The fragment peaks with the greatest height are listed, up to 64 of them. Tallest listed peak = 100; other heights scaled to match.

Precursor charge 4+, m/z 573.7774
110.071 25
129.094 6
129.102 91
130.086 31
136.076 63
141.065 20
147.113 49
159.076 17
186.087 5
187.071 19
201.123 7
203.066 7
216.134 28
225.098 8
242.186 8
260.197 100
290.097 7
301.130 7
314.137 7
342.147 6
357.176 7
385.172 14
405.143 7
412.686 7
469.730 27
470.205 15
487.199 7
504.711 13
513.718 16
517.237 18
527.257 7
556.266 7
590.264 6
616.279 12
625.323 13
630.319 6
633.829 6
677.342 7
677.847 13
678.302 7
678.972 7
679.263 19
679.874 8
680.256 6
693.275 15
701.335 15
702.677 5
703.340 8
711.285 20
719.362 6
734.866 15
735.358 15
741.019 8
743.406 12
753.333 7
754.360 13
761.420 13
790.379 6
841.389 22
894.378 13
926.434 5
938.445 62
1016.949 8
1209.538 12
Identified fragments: y1 = 147.113; y2 = 260.197; y5 = 625.323; y6 = 754.360; y7 = 841.389; y8 = 938.445; y8^2 = 469.730; y11^2 = 633.829; y12^2 = 677.342; y13^2 = 734.866; y18^3 = 702.677; y18^4 = 527.257; y19^3 = 741.019; b2 = 187.071; b4 = 487.199; b6 = 711.285; b7^2 = 412.686; b8^2 = 470.205; b9^2 = 513.718; b18^2 = 1016.949; b18^3 = 678.302; y1-H2O = 129.102; y1-NH3 = 130.086; y2-H2O = 242.186; b6-H2O = 693.275; b9-H2O^2 = 504.711; a2 = 159.076; SL internal = 201.123; DS internal = 203.066; SK internal = 216.134; HS internal = 225.098; YH internal = 301.130; PSE internal = 314.137; imm H = 110.071; imm Y = 136.076
Peptide call: ADYHSHLDSLSKPSEYSDLK
Confidence in the match: firm
Mods: none | Formula: C100H150N26O36 | Calculated mass: 2291.0706 Da | From protein: Serine/threonine-protein kinase PAK 5 (PAK5, Q9P286) | Observed mass: 2291.080 Da

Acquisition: The analysed material came from Homo sapiens. MS/MS fragmentation: HCD.